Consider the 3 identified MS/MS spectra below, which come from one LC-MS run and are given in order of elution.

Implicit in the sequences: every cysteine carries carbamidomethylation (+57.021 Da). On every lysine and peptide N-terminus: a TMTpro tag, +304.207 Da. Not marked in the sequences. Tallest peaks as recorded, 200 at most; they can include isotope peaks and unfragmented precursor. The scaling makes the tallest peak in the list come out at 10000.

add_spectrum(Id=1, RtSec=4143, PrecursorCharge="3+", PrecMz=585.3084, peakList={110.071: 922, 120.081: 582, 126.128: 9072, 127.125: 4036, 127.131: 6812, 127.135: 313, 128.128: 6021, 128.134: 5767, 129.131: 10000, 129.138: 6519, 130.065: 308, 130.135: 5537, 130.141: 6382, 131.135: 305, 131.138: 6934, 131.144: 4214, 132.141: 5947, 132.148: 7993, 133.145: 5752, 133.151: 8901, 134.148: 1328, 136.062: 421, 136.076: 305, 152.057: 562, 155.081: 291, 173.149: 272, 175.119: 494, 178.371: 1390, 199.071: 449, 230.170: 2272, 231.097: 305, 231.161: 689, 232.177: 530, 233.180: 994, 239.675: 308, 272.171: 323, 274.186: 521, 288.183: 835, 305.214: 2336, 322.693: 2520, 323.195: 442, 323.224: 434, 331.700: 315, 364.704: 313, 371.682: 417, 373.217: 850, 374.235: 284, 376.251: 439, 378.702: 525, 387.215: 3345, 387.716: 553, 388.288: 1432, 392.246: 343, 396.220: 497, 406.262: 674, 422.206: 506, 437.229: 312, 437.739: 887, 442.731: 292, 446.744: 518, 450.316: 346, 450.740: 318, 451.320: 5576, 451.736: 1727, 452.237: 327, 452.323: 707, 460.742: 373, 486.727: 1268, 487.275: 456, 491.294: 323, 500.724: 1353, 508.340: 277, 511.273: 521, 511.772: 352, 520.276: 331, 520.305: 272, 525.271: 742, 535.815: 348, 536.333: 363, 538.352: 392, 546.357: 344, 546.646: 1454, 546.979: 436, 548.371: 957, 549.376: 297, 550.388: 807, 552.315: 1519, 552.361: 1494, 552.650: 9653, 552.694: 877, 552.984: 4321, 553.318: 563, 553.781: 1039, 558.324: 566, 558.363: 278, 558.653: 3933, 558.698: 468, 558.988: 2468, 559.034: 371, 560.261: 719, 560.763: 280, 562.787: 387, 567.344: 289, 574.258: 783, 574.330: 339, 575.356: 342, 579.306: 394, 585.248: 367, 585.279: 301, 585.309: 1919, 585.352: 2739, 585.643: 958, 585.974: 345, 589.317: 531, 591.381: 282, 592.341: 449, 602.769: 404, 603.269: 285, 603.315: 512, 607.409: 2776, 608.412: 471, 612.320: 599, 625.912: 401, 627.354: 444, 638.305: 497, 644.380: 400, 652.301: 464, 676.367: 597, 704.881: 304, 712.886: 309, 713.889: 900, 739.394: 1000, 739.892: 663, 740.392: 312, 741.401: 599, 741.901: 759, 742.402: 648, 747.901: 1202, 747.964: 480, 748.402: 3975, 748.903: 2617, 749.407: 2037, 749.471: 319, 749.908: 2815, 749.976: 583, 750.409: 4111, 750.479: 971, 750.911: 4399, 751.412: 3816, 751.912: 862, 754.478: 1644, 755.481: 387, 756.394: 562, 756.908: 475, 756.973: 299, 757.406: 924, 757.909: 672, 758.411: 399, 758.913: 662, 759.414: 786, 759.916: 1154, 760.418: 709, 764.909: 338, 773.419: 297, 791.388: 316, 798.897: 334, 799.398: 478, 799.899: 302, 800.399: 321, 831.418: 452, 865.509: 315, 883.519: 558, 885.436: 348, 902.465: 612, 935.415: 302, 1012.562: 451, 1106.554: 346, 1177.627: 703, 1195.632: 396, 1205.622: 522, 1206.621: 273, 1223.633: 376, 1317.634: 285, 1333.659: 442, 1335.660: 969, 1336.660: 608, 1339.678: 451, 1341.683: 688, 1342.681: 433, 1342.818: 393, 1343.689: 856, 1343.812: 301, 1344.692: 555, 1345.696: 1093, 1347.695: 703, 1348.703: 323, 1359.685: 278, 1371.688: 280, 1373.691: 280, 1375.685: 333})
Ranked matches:
1) RNS[+79.9663]EEFGVK (99%)
Fragment annotation: Imm-F 120.081 | reporter 126.128 | reporter 127.125 | reporter 127.131 | reporter 127.135 | reporter 128.128 | reporter 128.134 | reporter 129.131 | reporter 129.138 | reporter 130.135 | reporter 130.141 | reporter 131.135 | reporter 131.138 | reporter 131.144 | reporter 132.141 | reporter 132.148 | reporter 133.145 | reporter 133.151 | reporter 134.148 | b1++ 231.161 | b2++ 288.183 | whole tag 305.214 | b3-H3PO4++ 322.693 | b3-H3PO4++ 13C 323.195 | b3++ 371.682 | b4-H3PO4++ 387.215 | b4-H3PO4++ 13C 387.716 | y1+ 451.320 | b5-H3PO4++ 451.736 | b5-H3PO4++ 13C 452.237 | y1+ 13C 452.323 | b5++ 500.724 | b6-H3PO4++ 525.271 | y2+ 550.388 | precursor-H3PO4+++ 552.650 | precursor-H3PO4+++ 13C 552.984 | precursor-H3PO4+++ 13C2 553.318 | b7-H3PO4++ 553.781 | b6++ 574.258 | b2+ 575.356 | precursor-H2O+++ 579.306 | precursor+++ 585.309 | precursor+++ 13C 585.643 | precursor+++ 13C2 585.974 | b7++ 602.769 | b7++ 13C 603.269 | b8-H3PO4++ 603.315 | y3+ 607.409 | y3+ 13C 608.412 | y8-H2O++ 638.305 | b3-H3PO4+ 644.380 | b8++ 652.301 | y4+ 754.478 | y4+ 13C 755.481 | b4-H3PO4+ 773.419 | y5-H2O+ 865.509 | y5+ 883.519 | b5-H3PO4+ 902.465 | y6+ 1012.562 | b7-H3PO4+ 1106.554 | y8-H3PO4+ 1195.632 | b8-H3PO4+ 1205.622 | b8-H3PO4+ 13C 1206.621

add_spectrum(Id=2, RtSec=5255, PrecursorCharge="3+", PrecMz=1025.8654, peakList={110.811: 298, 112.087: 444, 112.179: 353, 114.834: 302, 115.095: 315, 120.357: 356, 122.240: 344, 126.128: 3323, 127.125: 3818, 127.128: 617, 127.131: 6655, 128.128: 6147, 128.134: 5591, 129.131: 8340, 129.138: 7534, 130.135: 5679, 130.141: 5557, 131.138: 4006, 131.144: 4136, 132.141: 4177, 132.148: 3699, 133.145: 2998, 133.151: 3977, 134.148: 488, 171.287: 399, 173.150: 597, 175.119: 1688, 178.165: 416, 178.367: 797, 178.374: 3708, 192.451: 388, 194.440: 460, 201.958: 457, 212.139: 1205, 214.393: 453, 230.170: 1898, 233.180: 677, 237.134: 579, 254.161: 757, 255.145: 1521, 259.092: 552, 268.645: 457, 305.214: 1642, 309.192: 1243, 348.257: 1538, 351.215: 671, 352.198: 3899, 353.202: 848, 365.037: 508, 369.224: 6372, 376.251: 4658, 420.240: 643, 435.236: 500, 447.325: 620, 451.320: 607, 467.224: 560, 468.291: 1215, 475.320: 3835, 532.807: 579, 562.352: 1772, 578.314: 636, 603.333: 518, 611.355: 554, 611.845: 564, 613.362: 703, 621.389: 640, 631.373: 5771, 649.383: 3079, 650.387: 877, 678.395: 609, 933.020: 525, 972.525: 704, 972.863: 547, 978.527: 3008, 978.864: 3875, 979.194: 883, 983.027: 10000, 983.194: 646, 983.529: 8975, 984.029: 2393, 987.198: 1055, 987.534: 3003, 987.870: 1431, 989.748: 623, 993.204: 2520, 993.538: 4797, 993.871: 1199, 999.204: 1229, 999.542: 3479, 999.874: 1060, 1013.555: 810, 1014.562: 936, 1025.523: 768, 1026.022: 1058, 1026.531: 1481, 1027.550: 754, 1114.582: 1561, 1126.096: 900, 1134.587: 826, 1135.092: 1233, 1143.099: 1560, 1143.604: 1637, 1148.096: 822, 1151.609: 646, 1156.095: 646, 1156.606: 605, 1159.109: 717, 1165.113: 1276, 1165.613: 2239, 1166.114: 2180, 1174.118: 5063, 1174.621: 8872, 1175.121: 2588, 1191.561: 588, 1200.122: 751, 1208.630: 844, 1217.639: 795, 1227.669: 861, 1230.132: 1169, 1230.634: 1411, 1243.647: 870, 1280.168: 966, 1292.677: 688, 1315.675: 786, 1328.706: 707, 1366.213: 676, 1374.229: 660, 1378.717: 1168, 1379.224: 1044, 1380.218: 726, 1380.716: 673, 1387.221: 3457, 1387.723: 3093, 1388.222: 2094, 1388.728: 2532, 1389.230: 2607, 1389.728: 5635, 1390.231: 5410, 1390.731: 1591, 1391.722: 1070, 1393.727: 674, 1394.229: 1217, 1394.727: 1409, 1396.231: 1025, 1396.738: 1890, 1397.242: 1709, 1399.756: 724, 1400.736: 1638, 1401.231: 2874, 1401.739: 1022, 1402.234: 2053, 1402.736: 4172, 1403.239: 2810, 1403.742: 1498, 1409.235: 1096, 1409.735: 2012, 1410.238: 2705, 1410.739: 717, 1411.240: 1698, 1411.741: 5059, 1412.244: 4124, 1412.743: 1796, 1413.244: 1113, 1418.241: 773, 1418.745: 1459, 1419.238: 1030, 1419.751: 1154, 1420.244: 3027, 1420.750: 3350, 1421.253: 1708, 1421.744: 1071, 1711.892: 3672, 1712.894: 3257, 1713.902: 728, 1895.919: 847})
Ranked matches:
1) AVSSPPTS[+79.9663]PRPGSAATISSSASNIVPPR (85%)
2) AVSS[+79.9663]PPTSPRPGSAATISSSASNIVPPR (5%)
The site of the modification is ambiguous.
Fragment annotation (top candidate): Imm-R-NH3 112.087 | reporter 126.128 | reporter 127.125 | reporter 127.128 | reporter 127.131 | reporter 128.128 | reporter 128.134 | reporter 129.131 | reporter 129.138 | reporter 130.135 | reporter 130.141 | reporter 131.138 | reporter 131.144 | reporter 132.141 | reporter 132.148 | reporter 133.145 | reporter 133.151 | reporter 134.148 | y1+ 175.119 | y2-H2O+ 254.161 | y2-NH3+ 255.145 | whole tag 305.214 | a1+ 348.257 | y3-H2O+ 351.215 | y3-NH3+ 352.198 | y3-NH3+ 13C 353.202 | y3+ 369.224 | b1+ 376.251 | a2+ 447.325 | y4+ 468.291 | b2+ 475.320 | b3+ 562.352 | a4+ 621.389 | b4-H2O+ 631.373 | b4+ 649.383 | b4+ 13C 650.387 | y6-NH3+ 678.395 | y20++ 983.027 | y20++ 13C 983.529 | y20++ 13C2 984.029 | precursor-H3PO4+++ 993.204 | precursor-H3PO4+++ 13C 993.538 | precursor-H3PO4+++ 13C2 993.871 | b8-H3PO4+ 1013.555 | b8-H3PO4+ 13C 1014.562 | y10+ 1027.550 | y11+ 1114.582 | y24-H3PO4++ 1165.113 | y24-H3PO4++ 13C 1165.613 | y24-H3PO4++ 13C2 1166.114 | y25-H3PO4++ 1208.630 | y12+ 1227.669 | y13+ 1328.706 | y14+ 1399.756 | y18+ 1711.892 | y18+ 13C 1712.894 | y18+ 13C2 1713.902

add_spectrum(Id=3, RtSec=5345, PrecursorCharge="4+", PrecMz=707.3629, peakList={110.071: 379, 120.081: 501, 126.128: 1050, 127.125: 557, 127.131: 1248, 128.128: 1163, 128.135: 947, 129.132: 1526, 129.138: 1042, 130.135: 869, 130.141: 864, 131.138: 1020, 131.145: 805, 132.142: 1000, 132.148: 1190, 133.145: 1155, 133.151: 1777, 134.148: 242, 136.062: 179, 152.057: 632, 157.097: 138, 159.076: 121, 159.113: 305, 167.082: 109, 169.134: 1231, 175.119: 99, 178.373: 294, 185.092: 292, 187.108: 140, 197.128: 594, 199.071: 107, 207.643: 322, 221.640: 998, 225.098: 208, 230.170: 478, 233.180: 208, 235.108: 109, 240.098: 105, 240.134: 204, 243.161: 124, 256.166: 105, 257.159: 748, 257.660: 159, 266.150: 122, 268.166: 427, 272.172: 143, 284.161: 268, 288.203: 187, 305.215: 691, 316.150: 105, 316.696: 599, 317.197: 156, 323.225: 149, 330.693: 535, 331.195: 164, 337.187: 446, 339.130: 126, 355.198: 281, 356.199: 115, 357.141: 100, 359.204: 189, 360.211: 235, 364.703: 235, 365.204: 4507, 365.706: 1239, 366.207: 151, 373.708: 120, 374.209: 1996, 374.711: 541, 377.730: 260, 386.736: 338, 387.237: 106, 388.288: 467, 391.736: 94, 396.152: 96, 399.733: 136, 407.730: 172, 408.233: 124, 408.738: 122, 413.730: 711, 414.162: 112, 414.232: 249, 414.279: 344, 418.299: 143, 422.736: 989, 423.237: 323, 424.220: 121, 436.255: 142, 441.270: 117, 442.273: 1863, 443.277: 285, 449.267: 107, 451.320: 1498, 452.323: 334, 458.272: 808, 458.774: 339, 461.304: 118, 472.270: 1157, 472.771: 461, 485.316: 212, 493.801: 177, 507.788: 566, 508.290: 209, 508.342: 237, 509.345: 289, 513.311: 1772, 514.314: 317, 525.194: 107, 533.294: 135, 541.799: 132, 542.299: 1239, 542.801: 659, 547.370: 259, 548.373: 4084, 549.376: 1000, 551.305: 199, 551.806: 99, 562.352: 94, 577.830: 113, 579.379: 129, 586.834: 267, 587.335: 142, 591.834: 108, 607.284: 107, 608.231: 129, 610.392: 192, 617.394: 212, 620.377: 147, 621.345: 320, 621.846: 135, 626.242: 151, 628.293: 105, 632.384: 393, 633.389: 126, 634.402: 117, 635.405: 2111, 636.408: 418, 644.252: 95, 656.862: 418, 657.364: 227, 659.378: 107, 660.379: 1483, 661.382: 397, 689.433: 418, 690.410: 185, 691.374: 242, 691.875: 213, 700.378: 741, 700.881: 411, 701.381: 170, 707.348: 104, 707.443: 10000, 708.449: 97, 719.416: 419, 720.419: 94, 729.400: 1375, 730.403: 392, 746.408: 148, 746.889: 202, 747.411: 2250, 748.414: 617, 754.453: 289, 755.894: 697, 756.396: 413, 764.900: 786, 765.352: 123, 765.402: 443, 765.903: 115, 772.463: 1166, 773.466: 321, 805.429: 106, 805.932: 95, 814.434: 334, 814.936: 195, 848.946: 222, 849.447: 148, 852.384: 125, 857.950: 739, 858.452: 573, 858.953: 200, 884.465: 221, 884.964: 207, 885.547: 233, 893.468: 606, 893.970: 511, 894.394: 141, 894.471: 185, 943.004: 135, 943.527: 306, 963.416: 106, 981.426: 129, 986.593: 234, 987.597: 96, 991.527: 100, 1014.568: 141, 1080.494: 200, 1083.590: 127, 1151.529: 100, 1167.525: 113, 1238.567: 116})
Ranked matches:
1) HAFSPVASVESAS[+79.9663]GETLHSPK (95%)
Fragment annotation: Imm-H 110.071 | Imm-F 120.081 | reporter 126.128 | reporter 127.125 | reporter 127.131 | reporter 128.128 | reporter 128.135 | reporter 129.132 | reporter 129.138 | reporter 130.135 | reporter 130.141 | reporter 131.138 | reporter 131.145 | reporter 132.142 | reporter 132.148 | reporter 133.145 | reporter 133.151 | reporter 134.148 | int. SP-CO 157.097 | int. AS 159.076 | int. SV-CO 159.113 | int. SP-H2O 167.082 | int. PV-CO 169.134 | int. SP 185.092 | int. SV 187.108 | int. PV 197.128 | b1++ 221.640 | int. HS 225.098 | int. FS 235.108 | b2++ 257.159 | b2++ 13C 257.660 | int. SPV-H2O 266.150 | int. PVA 268.166 | int. SPV 284.161 | whole tag 305.215 | int. SVE 316.150 | b3++ 330.693 | b3++ 13C 331.195 | int. SPVA 355.198 | int. SPVA 13C 356.199 | b4-H2O++ 365.204 | b4-H2O++ 13C 365.706 | b4-H2O++ 13C2 366.207 | b4++ 374.209 | b4++ 13C 374.711 | y4-H2O++ 377.730 | y4++ 386.736 | y4++ 13C 387.237 | b5-H2O++ 413.730 | b5-H2O++ 13C 414.232 | a1+ 414.279 | b5++ 422.736 | b5++ 13C 423.237 | b1+ 442.273 | b1+ 13C 443.277 | y1+ 451.320 | y1+ 13C 452.323 | b6++ 472.270 | b6++ 13C 472.771 | a2+ 485.316 | y6++ 493.801 | b7++ 507.788 | b7++ 13C 508.290 | b2+ 513.311 | b2+ 13C 514.314 | b8-H2O++ 542.299 | b8-H2O++ 13C 542.801 | y2+ 548.373 | y2+ 13C 549.376 | b8++ 551.305 | b8++ 13C 551.806 | y8-H2O++ 577.830 | y8++ 586.834 | y8++ 13C 587.335 | b9-H2O++ 591.834 | y3-H2O+ 617.394 | y9-H3PO4++ 621.345 | y9-H3PO4++ 13C 621.846 | a3+ 632.384 | a3+ 13C 633.389 | y3+ 635.405 | y3+ 13C 636.408 | y10-H3PO4++ 656.862 | y10-H3PO4++ 13C 657.364 | b3+ 660.379 | b3+ 13C 661.382 | y11-H3PO4++ 700.378 | y11-H3PO4++ 13C 700.881 | y11-H3PO4++ 13C2 701.381 | a4+ 719.416 | a4+ 13C 720.419 | b4-H2O+ 729.400 | b4-H2O+ 13C 730.403 | b4+ 747.411 | b4+ 13C 748.414 | y4-H2O+ 754.453 | y12-H3PO4++ 764.900 | y12-H3PO4++ 13C 765.402 | y12-H3PO4++ 13C2 765.903 | y4+ 772.463 | y4+ 13C 773.466 | y13-H3PO4++ 814.434 | y13-H3PO4++ 13C 814.936 | y14-H3PO4++ 857.950 | y14-H3PO4++ 13C 858.452 | y14-H3PO4++ 13C2 858.953 | y5+ 885.547 | y15-H3PO4++ 893.468 | y15-H3PO4++ 13C 893.970 | y15-H3PO4++ 13C2 894.471 | y16-H3PO4++ 943.004 | b6+ 943.527 | y6+ 986.593 | y6+ 13C 987.597 | y17-H3PO4++ 991.527 | b7+ 1014.568 | b8-H2O+ 1083.590

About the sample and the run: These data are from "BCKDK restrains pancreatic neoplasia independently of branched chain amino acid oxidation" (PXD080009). organism=Mus musculus. The sample: material: pancreas tissue; extract: phosphopeptide enrichment (Fe-NTA). Digestion protease: trypsin. Instrument used: Orbitrap Fusion Lumos. Fragmentation used: HCD.